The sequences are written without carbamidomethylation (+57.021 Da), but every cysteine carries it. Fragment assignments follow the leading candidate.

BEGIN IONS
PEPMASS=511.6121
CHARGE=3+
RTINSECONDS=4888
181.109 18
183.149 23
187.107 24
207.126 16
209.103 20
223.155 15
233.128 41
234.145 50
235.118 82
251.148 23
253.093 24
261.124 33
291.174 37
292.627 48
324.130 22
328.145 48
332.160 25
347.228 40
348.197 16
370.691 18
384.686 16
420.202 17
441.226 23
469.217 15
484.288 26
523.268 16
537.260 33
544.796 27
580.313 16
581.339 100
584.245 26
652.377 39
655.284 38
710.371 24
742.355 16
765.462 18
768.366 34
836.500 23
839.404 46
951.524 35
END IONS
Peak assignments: y2+ +SK (234.145) | y3+ +I (347.228) | y4+ +H (484.288) | y5+ +P (581.339) | y5++ (291.174) | y6+ +A (652.377) | y7+ +L (765.462) | y8+ +A (836.500) | y9+ +D (951.524) | y10++ +H (544.796) | y11++ +A (580.313) | y13++ +PY (710.371) | b7+ (768.366) | b7++ (384.686) | b8++ +L (441.226) | a2+ (183.149) | internal AH-CO (181.109) | internal AH (209.103) | internal HI-CO (223.155) | internal PY-CO (233.128) | internal PH (235.118) | internal HI (251.148) | internal HD (253.093) | internal PY (261.124) | internal AHD (324.130) | internal PYA (332.160) | internal PYAH (469.217) | internal PYAHD (584.245) | internal PYAHDA (655.284)
Assignment: LPYAHDALAPHISK, 0.99
Calculated mass: 1531.8147 Da
Precursor error: -0.2 ppm
Backbone bonds with an ion: 11 of 13
Protein's organism: Cupriavidus metallidurans

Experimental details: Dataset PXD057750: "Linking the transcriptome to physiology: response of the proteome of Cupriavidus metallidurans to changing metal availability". In terms of species, the sample is from Cupriavidus metallidurans CH34. Recorded for this sample: medium: Tris-buffered mineral salt medium with sodium gluconate. Enzyme: trypsin. The measurements used Orbitrap Exploris 480 as the mass spectrometer and HCD for fragmentation.